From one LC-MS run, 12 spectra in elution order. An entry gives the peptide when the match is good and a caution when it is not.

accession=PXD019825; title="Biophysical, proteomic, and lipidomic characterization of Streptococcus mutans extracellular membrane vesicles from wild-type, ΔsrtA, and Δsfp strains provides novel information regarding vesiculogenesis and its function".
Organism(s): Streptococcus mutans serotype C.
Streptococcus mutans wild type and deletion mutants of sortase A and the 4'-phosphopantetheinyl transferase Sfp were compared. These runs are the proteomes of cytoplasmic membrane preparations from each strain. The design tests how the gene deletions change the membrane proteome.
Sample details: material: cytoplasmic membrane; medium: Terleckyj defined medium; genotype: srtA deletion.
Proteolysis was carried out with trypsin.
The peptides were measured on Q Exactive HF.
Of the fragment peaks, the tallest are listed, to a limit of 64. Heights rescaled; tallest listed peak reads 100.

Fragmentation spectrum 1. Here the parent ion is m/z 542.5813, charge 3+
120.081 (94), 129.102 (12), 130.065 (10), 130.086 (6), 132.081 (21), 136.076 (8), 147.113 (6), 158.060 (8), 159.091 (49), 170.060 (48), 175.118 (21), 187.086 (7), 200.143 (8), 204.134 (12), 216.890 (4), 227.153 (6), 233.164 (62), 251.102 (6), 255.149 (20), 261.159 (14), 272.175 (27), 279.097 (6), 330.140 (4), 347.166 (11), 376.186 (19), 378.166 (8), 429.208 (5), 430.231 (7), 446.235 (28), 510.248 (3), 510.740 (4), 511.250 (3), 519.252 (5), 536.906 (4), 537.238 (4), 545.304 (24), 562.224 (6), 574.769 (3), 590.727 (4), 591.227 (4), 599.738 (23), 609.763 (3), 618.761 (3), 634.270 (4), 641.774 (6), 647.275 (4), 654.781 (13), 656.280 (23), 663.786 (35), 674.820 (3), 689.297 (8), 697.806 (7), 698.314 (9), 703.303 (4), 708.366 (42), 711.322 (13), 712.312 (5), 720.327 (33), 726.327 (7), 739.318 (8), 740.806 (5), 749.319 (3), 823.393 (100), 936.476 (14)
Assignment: WIC[+57.0215]EQAGVTLPEGK, carrying a calcium ion in place of two protons (+37.947 Da) at an undetermined site
Estimated confidence: toss-up
Neutral mass: 1624.722 Da
Peak assignments: 147.113: y1, 204.134: y2, 430.231: y4, 663.786: y12++, 720.327: y13++, 129.102: y1-H2O, 130.086: y1-NH3, 574.769: y11-H2O++, 654.781: y12-H2O++, 711.322: y13-H2O++, 272.175: a2, 536.906: precursor-NH3+++, 159.091: immonium W, 537.238: precursor-NH3+++ isotope

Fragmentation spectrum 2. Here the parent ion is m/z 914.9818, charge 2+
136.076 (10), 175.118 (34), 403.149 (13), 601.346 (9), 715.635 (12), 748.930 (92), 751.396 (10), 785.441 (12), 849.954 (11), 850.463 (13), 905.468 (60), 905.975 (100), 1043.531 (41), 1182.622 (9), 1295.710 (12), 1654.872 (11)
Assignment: ESDAILREEIAAAGLNR isolated at M+1
Estimated confidence: very likely
Formula: C76H130N24O28
Protein: GMP synthase [glutamine-hydrolyzing] (guaA, Q8DU81)
Neutral mass: 1827.949 Da (M+1 peak)
Peak assignments: 175.118: y1, 601.346: y6, 1043.531: y10, 748.930: y14++, 849.954: y16++, 403.149: b4, 1182.622: y11-NH3, 1295.710: y12-NH3, 905.468: precursor-H2O++, 905.975: precursor-NH3++, 850.463: y16++ isotope

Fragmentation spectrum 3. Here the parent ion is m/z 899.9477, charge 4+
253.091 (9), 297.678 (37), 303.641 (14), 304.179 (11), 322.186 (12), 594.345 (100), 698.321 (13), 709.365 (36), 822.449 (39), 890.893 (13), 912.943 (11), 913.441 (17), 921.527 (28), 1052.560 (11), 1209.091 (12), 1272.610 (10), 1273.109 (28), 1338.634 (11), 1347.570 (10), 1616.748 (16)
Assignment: ALHDNFSIKEGLMTTIHAYTGDQMVLDGPHRK isolated at M+1
Estimated confidence: likely
Not ruled out: ALHDNFSIKEGLMTTIHAYTGDQ[+0.9840]MVLDGPHRK (long shot)
Protein: Glyceraldehyde-3-phosphate dehydrogenase (gapC, Q8DVV3)
Neutral mass: 3595.762 Da (M+1 peak)
Peak assignments (first sequence): 594.345: y5, 297.678: y5++, 709.365: y6, 822.449: y7, 921.527: y8, 1052.560: y9, 912.943: y16++, 322.186: b3, 698.321: b6, 1272.610: b23++, 304.179: b3-H2O, 253.091: HD internal, 913.441: y16++ isotope, 1273.109: b23++ isotope

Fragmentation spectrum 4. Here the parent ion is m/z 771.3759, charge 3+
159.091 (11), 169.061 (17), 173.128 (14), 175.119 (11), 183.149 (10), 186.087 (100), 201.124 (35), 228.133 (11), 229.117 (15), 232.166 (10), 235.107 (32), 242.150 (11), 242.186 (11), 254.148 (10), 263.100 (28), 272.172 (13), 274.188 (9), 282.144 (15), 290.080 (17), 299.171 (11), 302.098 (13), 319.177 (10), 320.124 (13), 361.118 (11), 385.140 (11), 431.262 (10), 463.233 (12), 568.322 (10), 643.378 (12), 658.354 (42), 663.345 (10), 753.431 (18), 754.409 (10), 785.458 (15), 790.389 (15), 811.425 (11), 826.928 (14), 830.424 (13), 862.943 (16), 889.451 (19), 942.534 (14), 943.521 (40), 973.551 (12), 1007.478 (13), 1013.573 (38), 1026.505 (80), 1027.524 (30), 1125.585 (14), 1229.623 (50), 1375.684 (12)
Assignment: ANIC[+57.0215]EAGLDELVHVQQANAMK isolated at M+1
Estimated confidence: very likely
Formula: C96H159N29O33S2
Protein: Methyltransferase domain-containing protein (IGS65_001825, A0AAX1K4E8)
Neutral mass: 2311.106 Da (M+1 peak)
Peak assignments: 463.233: y4, 790.389: y7, 889.451: y8, 1026.505: y9, 1125.585: y10, 826.928: y15++, 186.087: b2, 299.171: b3, 169.061: b2-NH3, 282.144: b3-NH3, 242.150: AGL internal, 361.118: C[+57.0215]EA internal

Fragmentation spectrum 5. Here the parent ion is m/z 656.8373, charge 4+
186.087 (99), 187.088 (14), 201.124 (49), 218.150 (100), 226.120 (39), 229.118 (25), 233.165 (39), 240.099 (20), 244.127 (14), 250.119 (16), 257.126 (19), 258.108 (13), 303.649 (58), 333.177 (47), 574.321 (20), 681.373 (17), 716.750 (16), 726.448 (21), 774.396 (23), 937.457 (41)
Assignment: NAANYIDKLQALDKEYAEGLAN[+0.9840]AK
Estimated confidence: very likely
Formula: C115H182N30O40
Protein: Zinc ABC transporter substrate-binding protein AdcA (IGS65_001820, A0AAX1K462)
Neutral mass: 2623.320 Da
Peak assignments: 218.150: y2, 333.177: y3, 574.321: y6, 774.396: y8, 937.457: y9, 186.087: b2, 257.126: b3, 201.124: y2-NH3, 240.099: b3-NH3, 229.118: ID internal, 244.127: DK internal, 258.108: AEG internal, 187.088: b2 isotope

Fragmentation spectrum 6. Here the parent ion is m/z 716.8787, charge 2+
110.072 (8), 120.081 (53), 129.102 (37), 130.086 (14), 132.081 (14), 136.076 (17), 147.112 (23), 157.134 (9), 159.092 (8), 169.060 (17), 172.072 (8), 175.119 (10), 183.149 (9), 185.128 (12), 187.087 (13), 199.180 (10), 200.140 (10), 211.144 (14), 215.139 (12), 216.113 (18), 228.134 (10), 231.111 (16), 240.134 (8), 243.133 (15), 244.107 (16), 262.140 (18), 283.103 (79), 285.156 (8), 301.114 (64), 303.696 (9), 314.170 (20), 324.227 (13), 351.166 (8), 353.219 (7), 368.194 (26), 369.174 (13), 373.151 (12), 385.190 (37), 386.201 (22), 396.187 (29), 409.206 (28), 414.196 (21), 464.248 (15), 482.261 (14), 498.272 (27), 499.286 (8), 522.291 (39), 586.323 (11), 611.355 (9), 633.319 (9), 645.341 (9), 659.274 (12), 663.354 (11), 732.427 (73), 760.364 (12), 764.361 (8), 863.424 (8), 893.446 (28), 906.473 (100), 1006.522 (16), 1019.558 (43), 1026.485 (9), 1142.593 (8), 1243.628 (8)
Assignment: EGNLIC[+71.0371]PILFDK
Estimated confidence: very likely
Formula: C65H105N15O19S
Protein: NADP-dependent glyceraldehyde-3-phosphate dehydrogenase (gapN, Q59931)
Neutral mass: 1431.743 Da
Peak assignments: 147.112: y1, 262.140: y2, 409.206: y3, 522.291: y4, 732.427: y6, 906.473: y7, 1019.558: y8, 301.114: b3, 414.196: b4, 129.102: y1-H2O, 130.086: y1-NH3, 169.060: b2-H2O, 283.103: b3-H2O, 396.187: b4-H2O, 893.446: b8-H2O, 386.201: a4, 172.072: GN internal, 183.149: PI-CO internal, 200.140: NL-CO internal, 211.144: PI internal, 228.134: NL internal, 285.156: GNL internal, 324.227: PIL internal, 385.190: IC[+71.0371]P internal, 498.272: LIC[+71.0371]P internal, 586.323: PILFD internal, 120.081: immonium F

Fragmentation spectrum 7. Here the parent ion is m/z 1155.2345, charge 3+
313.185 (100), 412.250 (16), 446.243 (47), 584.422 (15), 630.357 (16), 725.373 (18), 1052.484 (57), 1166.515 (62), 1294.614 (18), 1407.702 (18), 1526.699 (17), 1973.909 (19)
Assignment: LAQVADTC[+57.0215]GLLFVTGSYSTALKNPDDTSYQVK isolated at M+1
Estimated confidence: very likely
Formula: C152H240N38O52S
Protein: Isopentenyl-diphosphate delta-isomerase (fni, Q8DUI9)
Neutral mass: 3462.682 Da (M+1 peak)
Peak assignments: 725.373: y6, 1052.484: y9, 1166.515: y10, 1294.614: y11, 1407.702: y12, 1973.909: y18, 313.185: b3, 412.250: b4

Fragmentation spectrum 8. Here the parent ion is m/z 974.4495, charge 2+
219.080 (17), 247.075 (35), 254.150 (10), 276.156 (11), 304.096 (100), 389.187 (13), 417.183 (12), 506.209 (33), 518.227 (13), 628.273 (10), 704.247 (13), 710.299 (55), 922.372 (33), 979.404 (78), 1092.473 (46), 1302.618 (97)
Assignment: DMGLTQPILGPDGFN[+0.9840]DEK
Estimated confidence: very likely
Formula: C84H130N20O31S
Protein: ABC transporter substrate-binding protein (IGS65_000420, A0AAX1K2I9)
Neutral mass: 1946.884 Da
Peak assignments: 276.156: y2, 506.209: y4, 710.299: y6, 922.372: y8, 979.404: y9, 1092.473: y10, 1302.618: y12, 247.075: b2, 304.096: b3, 417.183: b4, 518.227: b5, 628.273: b6-H2O, 219.080: a2, 389.187: a4

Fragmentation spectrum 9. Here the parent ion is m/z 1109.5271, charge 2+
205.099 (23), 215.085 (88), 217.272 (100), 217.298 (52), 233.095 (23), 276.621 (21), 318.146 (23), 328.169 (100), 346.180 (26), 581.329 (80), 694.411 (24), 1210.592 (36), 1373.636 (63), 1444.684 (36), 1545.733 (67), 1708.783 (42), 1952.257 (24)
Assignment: MTLYYTAYDDNATISTFVK isolated at M+1
Estimated confidence: near certain
Formula: C101H149N21O33S
Protein: Alpha-galactosidase (aga, P27756)
Neutral mass: 2217.040 Da (M+1 peak)
Peak assignments: 581.329: y5, 694.411: y6, 1210.592: y11, 1373.636: y12, 1444.684: y13, 1545.733: y14, 1708.783: y15, 233.095: b2, 346.180: b3, 215.085: b2-H2O, 328.169: b3-H2O, 205.099: a2

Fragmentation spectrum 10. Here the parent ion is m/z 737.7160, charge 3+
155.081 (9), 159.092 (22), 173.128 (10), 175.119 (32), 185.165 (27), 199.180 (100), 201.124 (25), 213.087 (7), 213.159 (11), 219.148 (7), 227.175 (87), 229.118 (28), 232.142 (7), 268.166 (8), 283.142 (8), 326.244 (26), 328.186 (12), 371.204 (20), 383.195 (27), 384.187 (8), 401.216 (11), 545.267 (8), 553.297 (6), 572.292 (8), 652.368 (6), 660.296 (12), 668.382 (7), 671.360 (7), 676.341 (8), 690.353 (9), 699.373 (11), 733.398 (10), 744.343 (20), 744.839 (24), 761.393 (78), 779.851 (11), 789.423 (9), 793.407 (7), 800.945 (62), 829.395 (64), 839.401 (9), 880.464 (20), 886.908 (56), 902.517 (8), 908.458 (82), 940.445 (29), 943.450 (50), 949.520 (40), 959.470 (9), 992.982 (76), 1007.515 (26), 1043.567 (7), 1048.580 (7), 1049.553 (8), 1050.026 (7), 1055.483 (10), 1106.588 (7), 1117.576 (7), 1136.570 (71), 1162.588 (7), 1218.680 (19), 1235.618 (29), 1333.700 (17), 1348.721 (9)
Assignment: IIVIDVAPAEIDTYFQPER + a sodium ion in place of a proton (+21.982 Da) (site open)
Estimated confidence: very likely
Protein: Acetolactate synthase AlsS (alsS, A0AAX1K318)
Neutral mass: 2210.126 Da
Peak assignments: 175.119: y1, 401.216: y3, 676.341: y5, 839.401: y6, 940.445: y7, 1055.483: y8, 660.296: y10++, 744.343: y12++, 829.395: y14++, 886.908: y15++, 943.450: y16++, 992.982: y17++, 227.175: b2, 326.244: b3, 1043.567: b10, 384.187: y3-NH3, 199.180: a2, 185.165: IV-CO internal, 201.124: ID-CO internal, 213.159: IV internal, 229.118: ID internal, 268.166: VAP internal, 328.186: VID internal, 383.195: DVAP internal, 744.839: y12++ isotope

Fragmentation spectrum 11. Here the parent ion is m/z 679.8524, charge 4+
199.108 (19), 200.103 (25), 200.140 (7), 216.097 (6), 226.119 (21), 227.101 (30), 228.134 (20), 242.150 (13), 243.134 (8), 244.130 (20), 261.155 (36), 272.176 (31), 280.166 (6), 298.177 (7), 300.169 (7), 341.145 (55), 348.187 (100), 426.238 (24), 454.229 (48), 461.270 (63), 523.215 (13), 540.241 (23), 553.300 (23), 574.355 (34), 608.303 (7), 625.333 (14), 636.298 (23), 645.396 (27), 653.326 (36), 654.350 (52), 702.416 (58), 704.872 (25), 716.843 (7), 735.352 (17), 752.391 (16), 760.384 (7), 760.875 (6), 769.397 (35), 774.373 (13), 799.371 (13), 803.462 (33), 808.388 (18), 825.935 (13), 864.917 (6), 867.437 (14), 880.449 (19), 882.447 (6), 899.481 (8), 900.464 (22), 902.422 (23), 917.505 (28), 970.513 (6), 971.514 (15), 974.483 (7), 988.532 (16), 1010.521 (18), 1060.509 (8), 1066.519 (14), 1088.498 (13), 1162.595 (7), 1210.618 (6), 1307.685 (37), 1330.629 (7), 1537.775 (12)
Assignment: no peptide assigned
Neutral mass: 2715.380 Da

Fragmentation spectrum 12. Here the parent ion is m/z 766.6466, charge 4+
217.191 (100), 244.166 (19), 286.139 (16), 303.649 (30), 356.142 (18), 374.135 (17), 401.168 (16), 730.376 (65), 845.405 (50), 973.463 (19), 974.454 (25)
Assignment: LAAEFSPEELAQYILTLTVQDPEM[+15.9949]LPK isolated at M+1
Estimated confidence: toss-up
Neutral mass: 3062.557 Da (M+1 peak)
Peak assignments: 244.166: y2, 730.376: y6, 973.463: y8, 845.405: b8, 974.454: b9, 374.135: PEM[+15.9949] internal